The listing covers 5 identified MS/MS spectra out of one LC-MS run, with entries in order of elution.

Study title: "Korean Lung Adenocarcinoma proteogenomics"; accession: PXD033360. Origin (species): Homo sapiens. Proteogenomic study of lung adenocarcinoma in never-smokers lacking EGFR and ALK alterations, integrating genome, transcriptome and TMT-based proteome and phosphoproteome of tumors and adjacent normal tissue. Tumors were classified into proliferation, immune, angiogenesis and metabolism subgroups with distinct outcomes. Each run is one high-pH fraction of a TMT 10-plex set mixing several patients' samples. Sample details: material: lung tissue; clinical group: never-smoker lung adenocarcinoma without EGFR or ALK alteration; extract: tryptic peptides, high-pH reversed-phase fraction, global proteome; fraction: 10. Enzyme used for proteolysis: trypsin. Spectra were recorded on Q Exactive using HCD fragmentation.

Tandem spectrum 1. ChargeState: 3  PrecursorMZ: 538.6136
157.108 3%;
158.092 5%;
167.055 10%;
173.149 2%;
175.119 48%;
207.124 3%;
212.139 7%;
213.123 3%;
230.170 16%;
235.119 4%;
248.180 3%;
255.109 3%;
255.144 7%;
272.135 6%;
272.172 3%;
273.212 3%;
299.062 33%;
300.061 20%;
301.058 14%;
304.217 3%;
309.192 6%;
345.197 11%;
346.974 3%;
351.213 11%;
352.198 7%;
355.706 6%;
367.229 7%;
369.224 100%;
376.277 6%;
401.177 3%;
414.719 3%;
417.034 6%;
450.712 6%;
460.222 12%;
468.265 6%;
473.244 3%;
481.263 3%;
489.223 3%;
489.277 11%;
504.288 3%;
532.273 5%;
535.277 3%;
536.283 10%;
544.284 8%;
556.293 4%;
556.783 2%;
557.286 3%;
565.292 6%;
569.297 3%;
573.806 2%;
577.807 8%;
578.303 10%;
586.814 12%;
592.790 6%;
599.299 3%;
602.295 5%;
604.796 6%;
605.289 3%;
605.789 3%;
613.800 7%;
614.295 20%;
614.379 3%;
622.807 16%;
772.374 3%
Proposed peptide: (+229.16)-DDRVEERDPPR selected as M+1
Chance of being right: 99%
Mods: a TMT 6/10/11-plex tag on the N-terminus; Species: Homo sapiens; Residues whose order the peaks leave open: R3-R7
Fragment ions:
157.108 3% y1-18;
158.092 5% y1-17;
167.055 10% ?;
173.149 2% ?;
175.119 48% y1;
207.124 3% ?;
212.139 7% ?;
213.123 3% ?;
230.170 16% whole tag;
235.119 4% ?;
248.180 3% ?;
255.109 3% ?;
255.144 7% y2-17;
272.135 6% internal DR;
272.172 3% y2;
273.212 3% ?;
299.062 33% ?;
300.061 20% ?;
301.058 14% ?;
304.217 3% ?;
309.192 6% ?;
345.197 11% b1;
346.974 3% ?;
351.213 11% y3-18;
352.198 7% y3-17;
355.706 6% ?;
367.229 7% ?;
369.224 100% y3;
376.277 6% ?;
401.177 3% internal ERD;
414.719 3% ?;
417.034 6% ?;
450.712 6% ?;
460.222 12% b2;
468.265 6% ?;
473.244 3% ?;
481.263 3% ?;
489.223 3% ?;
489.277 11% ?;
504.288 3% ?;
532.273 5% precursor-18(3+);
535.277 3% ?;
536.283 10% ?;
544.284 8% ?;
556.293 4% b7-18(2+);
556.783 2% b7-17(2+);
557.286 3% b7-17(2+) iso1;
565.292 6% b7(2+);
569.297 3% ?;
573.806 2% ?;
577.807 8% ?;
578.303 10% ?;
586.814 12% ?;
592.790 6% ?;
599.299 3% b3-17;
602.295 5% ?;
604.796 6% ?;
605.289 3% ?;
605.789 3% ?;
613.800 7% b8-18(2+);
614.295 20% b8-17(2+);
614.379 3% ?;
622.807 16% b8(2+);
772.374 3% ?

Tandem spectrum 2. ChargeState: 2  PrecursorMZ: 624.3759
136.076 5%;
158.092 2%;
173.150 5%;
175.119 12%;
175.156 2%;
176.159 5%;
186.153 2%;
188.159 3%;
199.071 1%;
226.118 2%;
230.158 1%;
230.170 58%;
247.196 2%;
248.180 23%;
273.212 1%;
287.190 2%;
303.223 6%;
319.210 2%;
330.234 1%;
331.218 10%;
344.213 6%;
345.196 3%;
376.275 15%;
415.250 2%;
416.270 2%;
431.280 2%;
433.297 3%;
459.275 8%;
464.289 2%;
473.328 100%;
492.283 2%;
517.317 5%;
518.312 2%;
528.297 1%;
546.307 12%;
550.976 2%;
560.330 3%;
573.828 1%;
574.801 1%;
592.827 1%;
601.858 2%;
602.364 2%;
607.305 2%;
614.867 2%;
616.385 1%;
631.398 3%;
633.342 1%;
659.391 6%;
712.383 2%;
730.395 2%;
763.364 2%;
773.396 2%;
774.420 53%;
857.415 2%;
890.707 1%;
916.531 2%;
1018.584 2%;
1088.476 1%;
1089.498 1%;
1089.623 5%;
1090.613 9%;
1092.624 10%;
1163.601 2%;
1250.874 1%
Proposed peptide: (+229.16)-TQSIDPK(+229.16) selected as M+1
Chance of being right: 98%
Mods: a TMT 6/10/11-plex tag on the N-terminus and a TMT 6/10/11-plex tag on K7; Species: Homo sapiens; Residues whose order the peaks leave open: none
Fragment ions:
136.076 5% ?;
158.092 2% ?;
173.150 5% ?;
175.119 12% ?;
175.156 2% ?;
176.159 5% ?;
186.153 2% ?;
188.159 3% ?;
199.071 1% ?;
226.118 2% ?;
230.158 1% ?;
230.170 58% whole tag;
247.196 2% ?;
248.180 23% ?;
273.212 1% ?;
287.190 2% ?;
303.223 6% a1;
319.210 2% ?;
330.234 1% ?;
331.218 10% b1;
344.213 6% ?;
345.196 3% ?;
376.275 15% y1;
415.250 2% ?;
416.270 2% ?;
431.280 2% a2;
433.297 3% ?;
459.275 8% b2;
464.289 2% ?;
473.328 100% y2;
492.283 2% ?;
517.317 5% ?;
518.312 2% a3;
528.297 1% b3-18;
546.307 12% b3;
550.976 2% ?;
560.330 3% ?;
573.828 1% ?;
574.801 1% ?;
592.827 1% ?;
601.858 2% ?;
602.364 2% ?;
607.305 2% ?;
614.867 2% precursor-18(2+);
616.385 1% ?;
631.398 3% a4;
633.342 1% ?;
659.391 6% b4;
712.383 2% ?;
730.395 2% ?;
763.364 2% ?;
773.396 2% ?;
774.420 53% b5;
857.415 2% ?;
890.707 1% ?;
916.531 2% y6;
1018.584 2% ?;
1088.476 1% ?;
1089.498 1% ?;
1089.623 5% ?;
1090.613 9% ?;
1092.624 10% ?;
1163.601 2% ?;
1250.874 1% ?

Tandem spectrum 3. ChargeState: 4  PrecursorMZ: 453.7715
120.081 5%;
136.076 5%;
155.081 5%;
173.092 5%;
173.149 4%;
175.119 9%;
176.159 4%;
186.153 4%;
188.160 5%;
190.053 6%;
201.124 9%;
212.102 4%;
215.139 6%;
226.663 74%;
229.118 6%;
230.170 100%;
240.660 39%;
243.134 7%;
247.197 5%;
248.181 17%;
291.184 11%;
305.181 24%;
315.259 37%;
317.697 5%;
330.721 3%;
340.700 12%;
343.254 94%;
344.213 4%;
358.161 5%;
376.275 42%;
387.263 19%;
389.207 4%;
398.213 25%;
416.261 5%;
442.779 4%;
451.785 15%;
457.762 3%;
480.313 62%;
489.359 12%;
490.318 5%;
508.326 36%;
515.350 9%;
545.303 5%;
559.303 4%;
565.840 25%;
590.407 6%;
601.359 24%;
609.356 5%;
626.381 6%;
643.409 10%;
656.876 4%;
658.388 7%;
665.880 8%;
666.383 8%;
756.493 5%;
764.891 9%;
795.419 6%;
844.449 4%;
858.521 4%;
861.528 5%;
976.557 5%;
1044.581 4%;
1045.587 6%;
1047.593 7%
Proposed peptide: (+229.16)-LHEADLELQRK(+229.16) selected as M+2
Chance of being right: 99%
Mods: a TMT 6/10/11-plex tag on the N-terminus and a TMT 6/10/11-plex tag on K11; Species: Homo sapiens; Residues whose order the peaks leave open: Q9-R10
Fragment ions:
120.081 5% ?;
136.076 5% ?;
155.081 5% ?;
173.092 5% ?;
173.149 4% ?;
175.119 9% ?;
176.159 4% ?;
186.153 4% ?;
188.160 5% ?;
190.053 6% ?;
201.124 9% internal DL-28;
212.102 4% ?;
215.139 6% internal LE-28;
226.663 74% ?;
229.118 6% internal DL;
230.170 100% whole tag;
240.660 39% b2(2+);
243.134 7% internal LE;
247.197 5% ?;
248.181 17% ?;
291.184 11% ?;
305.181 24% b3(2+);
315.259 37% a1;
317.697 5% ?;
330.721 3% y3(2+);
340.700 12% b4(2+);
343.254 94% b1;
344.213 4% ?;
358.161 5% internal DLE;
376.275 42% y1;
387.263 19% y4(2+);
389.207 4% b5-18(2+);
398.213 25% b5(2+);
416.261 5% ?;
442.779 4% y5-18(2+);
451.785 15% y5(2+);
457.762 3% ?;
480.313 62% b2;
489.359 12% ?;
490.318 5% ?;
508.326 36% y6(2+);
515.350 9% y2-17;
545.303 5% ?;
559.303 4% ?;
565.840 25% y7(2+);
590.407 6% ?;
601.359 24% y8(2+);
609.356 5% b3;
626.381 6% ?;
643.409 10% y3-17;
656.876 4% y9-18(2+);
658.388 7% ?;
665.880 8% y9(2+);
666.383 8% y9(2+) iso1;
756.493 5% y4-17;
764.891 9% ?;
795.419 6% b5;
844.449 4% ?;
858.521 4% ?;
861.528 5% ?;
976.557 5% ?;
1044.581 4% ?;
1045.587 6% ?;
1047.593 7% ?

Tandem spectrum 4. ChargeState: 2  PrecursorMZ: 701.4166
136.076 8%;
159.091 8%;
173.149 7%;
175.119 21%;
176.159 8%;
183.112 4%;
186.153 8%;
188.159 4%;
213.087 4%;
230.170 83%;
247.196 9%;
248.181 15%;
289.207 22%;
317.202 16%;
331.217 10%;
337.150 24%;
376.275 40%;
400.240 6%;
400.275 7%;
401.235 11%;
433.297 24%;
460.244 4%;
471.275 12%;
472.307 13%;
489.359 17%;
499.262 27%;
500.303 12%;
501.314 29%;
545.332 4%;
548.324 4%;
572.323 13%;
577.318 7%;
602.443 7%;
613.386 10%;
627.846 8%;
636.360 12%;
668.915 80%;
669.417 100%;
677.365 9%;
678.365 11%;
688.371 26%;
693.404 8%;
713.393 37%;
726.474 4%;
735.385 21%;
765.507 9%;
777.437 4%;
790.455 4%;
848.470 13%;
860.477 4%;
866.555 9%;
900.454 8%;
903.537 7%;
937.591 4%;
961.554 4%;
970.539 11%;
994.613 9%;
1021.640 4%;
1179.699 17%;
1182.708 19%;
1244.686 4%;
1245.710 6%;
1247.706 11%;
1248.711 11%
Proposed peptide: (+229.16)-SM(+15.99)ATYILK(+229.16) selected as M+1
Chance of being right: 90%
Mods: a TMT 6/10/11-plex tag on the N-terminus, oxidation on M2 and a TMT 6/10/11-plex tag on K8; Species: Homo sapiens; Residues whose order the peaks leave open: none
Fragment ions:
136.076 8% imm Y;
159.091 8% ?;
173.149 7% ?;
175.119 21% ?;
176.159 8% ?;
183.112 4% ?;
186.153 8% ?;
188.159 4% ?;
213.087 4% ?;
230.170 83% whole tag;
247.196 9% ?;
248.181 15% ?;
289.207 22% a1;
317.202 16% b1;
331.217 10% ?;
337.150 24% ?;
376.275 40% y1;
400.240 6% b2-64;
400.275 7% ?;
401.235 11% ?;
433.297 24% ?;
460.244 4% ?;
471.275 12% b3-64;
472.307 13% ?;
489.359 17% y2;
499.262 27% ?;
500.303 12% ?;
501.314 29% ?;
545.332 4% ?;
548.324 4% ?;
572.323 13% b4-64;
577.318 7% ?;
602.443 7% y3;
613.386 10% ?;
627.846 8% ?;
636.360 12% ?;
668.915 80% precursor-64(2+);
669.417 100% precursor-64(2+) iso1;
677.365 9% ?;
678.365 11% ?;
688.371 26% ?;
693.404 8% ?;
713.393 37% ?;
726.474 4% ?;
735.385 21% b5-64;
765.507 9% y4;
777.437 4% ?;
790.455 4% ?;
848.470 13% b6-64;
860.477 4% ?;
866.555 9% y5;
900.454 8% ?;
903.537 7% ?;
937.591 4% y6;
961.554 4% b7-64;
970.539 11% ?;
994.613 9% ?;
1021.640 4% ?;
1179.699 17% ?;
1182.708 19% ?;
1244.686 4% ?;
1245.710 6% ?;
1247.706 11% ?;
1248.711 11% ?

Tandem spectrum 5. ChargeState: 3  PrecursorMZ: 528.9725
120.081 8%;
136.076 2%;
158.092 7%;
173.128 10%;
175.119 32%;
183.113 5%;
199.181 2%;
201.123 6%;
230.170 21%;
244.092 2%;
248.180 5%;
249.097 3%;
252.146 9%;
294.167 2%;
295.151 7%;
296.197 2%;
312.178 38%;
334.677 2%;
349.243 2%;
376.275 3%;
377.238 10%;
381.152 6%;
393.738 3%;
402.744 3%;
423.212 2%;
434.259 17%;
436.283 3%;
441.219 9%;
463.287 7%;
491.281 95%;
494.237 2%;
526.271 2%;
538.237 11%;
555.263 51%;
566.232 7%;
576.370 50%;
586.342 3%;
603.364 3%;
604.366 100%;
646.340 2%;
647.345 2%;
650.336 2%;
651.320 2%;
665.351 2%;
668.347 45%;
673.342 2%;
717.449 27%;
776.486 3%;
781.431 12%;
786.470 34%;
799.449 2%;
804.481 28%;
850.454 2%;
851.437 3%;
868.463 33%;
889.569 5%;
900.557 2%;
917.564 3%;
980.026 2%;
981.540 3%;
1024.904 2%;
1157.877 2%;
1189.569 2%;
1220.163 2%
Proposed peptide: (+229.16)-FGGILSLINEHR
Chance of being right: 99%
Mods: a TMT 6/10/11-plex tag on the N-terminus; Species: Homo sapiens; Residues whose order the peaks leave open: none
Fragment ions:
120.081 8% imm F;
136.076 2% ?;
158.092 7% y1-17;
173.128 10% internal LS-28;
175.119 32% y1;
183.113 5% internal LS-18;
199.181 2% ?;
201.123 6% internal LS;
230.170 21% whole tag;
244.092 2% internal NE;
248.180 5% ?;
249.097 3% ?;
252.146 9% ?;
294.167 2% y2-18;
295.151 7% y2-17;
296.197 2% ?;
312.178 38% y2;
334.677 2% y5(2+);
349.243 2% a1;
376.275 3% ?;
377.238 10% b1;
381.152 6% internal NEH;
393.738 3% ?;
402.744 3% ?;
423.212 2% y3-18;
434.259 17% b2;
436.283 3% ?;
441.219 9% y3;
463.287 7% a3;
491.281 95% b3;
494.237 2% internal INEH;
526.271 2% ?;
538.237 11% y4-17;
555.263 51% y4;
566.232 7% ?;
576.370 50% a4;
586.342 3% ?;
603.364 3% ?;
604.366 100% b4;
646.340 2% ?;
647.345 2% ?;
650.336 2% y5-18;
651.320 2% y5-17;
665.351 2% ?;
668.347 45% y5;
673.342 2% ?;
717.449 27% b5;
776.486 3% a6;
781.431 12% y6;
786.470 34% b6-18;
799.449 2% ?;
804.481 28% b6;
850.454 2% y7-18;
851.437 3% y7-17;
868.463 33% y7;
889.569 5% a7;
900.557 2% ?;
917.564 3% b7;
980.026 2% ?;
981.540 3% y8;
1024.904 2% ?;
1157.877 2% ?;
1189.569 2% ?;
1220.163 2% ?